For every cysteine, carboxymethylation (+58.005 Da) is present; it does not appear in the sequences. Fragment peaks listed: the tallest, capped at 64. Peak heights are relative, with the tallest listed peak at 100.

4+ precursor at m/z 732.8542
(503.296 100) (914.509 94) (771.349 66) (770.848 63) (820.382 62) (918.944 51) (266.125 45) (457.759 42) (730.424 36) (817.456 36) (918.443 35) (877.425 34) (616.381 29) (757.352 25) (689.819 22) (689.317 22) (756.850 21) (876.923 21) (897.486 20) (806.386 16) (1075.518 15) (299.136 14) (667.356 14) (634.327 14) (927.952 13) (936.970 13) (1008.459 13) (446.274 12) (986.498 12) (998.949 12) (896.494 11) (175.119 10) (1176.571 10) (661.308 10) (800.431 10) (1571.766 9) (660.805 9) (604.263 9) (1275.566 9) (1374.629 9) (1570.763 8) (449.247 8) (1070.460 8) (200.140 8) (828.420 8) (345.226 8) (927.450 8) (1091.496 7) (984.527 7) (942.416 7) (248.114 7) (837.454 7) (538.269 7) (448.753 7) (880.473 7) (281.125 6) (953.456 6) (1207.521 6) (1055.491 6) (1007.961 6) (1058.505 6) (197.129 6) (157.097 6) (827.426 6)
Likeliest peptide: AGHPFMWNEHLGYVLTCPSNLGTGLR (confidence 0.99)
Modified residues: only the fixed ones
Molecular formula: C131H194N36O37S2
Calculated monoisotopic mass: 2927.3847 Da
Precursor error: +1.0 ppm
Share of listed intensity explained: 82%
Bonds covered: 17 of 25
Observed mass: 2927.388 Da
Residues whose order the peaks leave open: A1-H3, P4-E9, G24-L25
Peak assignments: 175.119 y1; 248.114 b3-H2O; 266.125 b3; 281.125 int PSN-H2O; 299.136 int PSN; 345.226 y3; 446.274 y4; 448.753 y9-H2O²⁺; 449.247 y9-NH3²⁺; 457.759 y9²⁺; 503.296 y5; 538.269 y10²⁺; 604.263 b10²⁺; 616.381 y6; 660.805 b11²⁺; 661.308 b11²⁺ M+1; 689.317 b12²⁺; 689.819 b12²⁺ M+1; 730.424 y7; 770.848 b13²⁺; 771.349 b13²⁺ M+1; 800.431 y8-NH3; 817.456 y8; 820.382 b14²⁺; 876.923 b15²⁺; 877.425 b15²⁺ M+1; 896.494 y9-H2O; 897.486 y9-NH3; 914.509 y9; 918.443 b16-H2O²⁺; 918.944 b16-NH3²⁺; 927.450 b16²⁺; 927.952 b16²⁺ M+1; 998.949 b17-H2O²⁺; 1007.961 b17²⁺; 1008.459 b17²⁺ M+1; 1058.505 y10-NH3; 1070.460 b9; 1075.518 y10; 1091.496 b19-NH3²⁺; 1176.571 y11; 1207.521 b10

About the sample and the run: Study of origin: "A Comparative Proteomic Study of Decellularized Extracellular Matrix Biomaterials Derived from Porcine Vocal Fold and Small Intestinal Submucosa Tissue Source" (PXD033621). Organism(s): Sus scrofa. Conditions of this sample: material: vocal fold; treatment: decellularized. Digested with trypsin. These spectra were measured on Orbitrap Fusion.